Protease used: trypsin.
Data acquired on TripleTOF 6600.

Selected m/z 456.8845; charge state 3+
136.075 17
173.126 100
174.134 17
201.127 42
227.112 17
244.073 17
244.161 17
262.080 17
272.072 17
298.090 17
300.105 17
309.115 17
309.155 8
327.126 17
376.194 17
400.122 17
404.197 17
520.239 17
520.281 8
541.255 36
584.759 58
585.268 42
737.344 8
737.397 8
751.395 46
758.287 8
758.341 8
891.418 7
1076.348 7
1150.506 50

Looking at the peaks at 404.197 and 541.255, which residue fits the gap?
Spacing 137.058 -> histidine (H), residue mass 137.059.

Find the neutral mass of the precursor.
1367.632 Da. Working: subtract the proton mass 1.00728 from the m/z, then multiply by 3.

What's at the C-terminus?
Lysine (K).

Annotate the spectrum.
{"y2 +PK": 244.161, "y3 +C[Carbamidomethyl]": 404.197, "y4 +H": 541.255, "y6 +PI": 751.395, "y6(2+)": 376.194, "y8(2+) +C[Carbamidomethyl]Q": 520.239, "y9(2+) +E": 584.759, "b2 +SL": 201.127, "y9-18": 1150.506, "a2": 173.126}

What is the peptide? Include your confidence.
SLEC[Carbamidomethyl]QPIHC[Carbamidomethyl]PK (confidence 0.99)